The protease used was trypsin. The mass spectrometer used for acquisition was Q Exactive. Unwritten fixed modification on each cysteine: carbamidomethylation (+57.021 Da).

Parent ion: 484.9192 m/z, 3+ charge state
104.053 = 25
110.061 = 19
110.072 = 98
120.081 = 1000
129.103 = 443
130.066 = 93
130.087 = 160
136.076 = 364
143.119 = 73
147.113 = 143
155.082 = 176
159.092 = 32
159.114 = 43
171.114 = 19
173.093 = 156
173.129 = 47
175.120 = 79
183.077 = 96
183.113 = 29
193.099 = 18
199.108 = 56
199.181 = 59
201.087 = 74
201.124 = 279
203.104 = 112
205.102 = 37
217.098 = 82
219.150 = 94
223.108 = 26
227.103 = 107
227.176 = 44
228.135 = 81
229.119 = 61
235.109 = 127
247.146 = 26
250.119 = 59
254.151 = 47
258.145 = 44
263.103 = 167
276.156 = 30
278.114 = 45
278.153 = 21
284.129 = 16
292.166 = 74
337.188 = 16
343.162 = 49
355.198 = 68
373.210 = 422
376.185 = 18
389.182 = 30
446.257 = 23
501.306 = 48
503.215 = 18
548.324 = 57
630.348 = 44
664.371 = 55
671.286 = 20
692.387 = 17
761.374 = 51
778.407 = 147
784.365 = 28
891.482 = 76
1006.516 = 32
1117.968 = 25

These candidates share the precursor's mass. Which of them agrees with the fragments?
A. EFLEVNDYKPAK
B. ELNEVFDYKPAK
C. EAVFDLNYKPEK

Answer: C

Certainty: confident
Interpreted peaks: immonium F = 120.08, y1-H2O = 129.10, y3 = 373.21, immonium Y = 136.08, int DL-CO = 201.12, int FD = 263.10, y1-NH3 = 130.09, a2 = 173.09, y6 = 778.41, y1 = 147.11, int FD-CO = 235.11, int PE = 227.10, b2-H2O = 183.08, int VF-CO = 219.15, y2-NH3++ = 130.07, int LN = 228.14, y7 = 891.48, int YK = 292.17, b2 = 201.09, int AV-CO = 143.12, y3-H2O = 355.20, int DL = 229.12, int NY-CO = 250.12, int PE-CO = 199.11, y5 = 664.37, y6-NH3 = 761.37, int DLN = 343.16, y4 = 501.31, int NY = 278.11, y2-H2O = 258.15, y8 = 1006.52, y2 = 276.16, int VF = 247.15, y7++ = 446.26, int AV = 171.11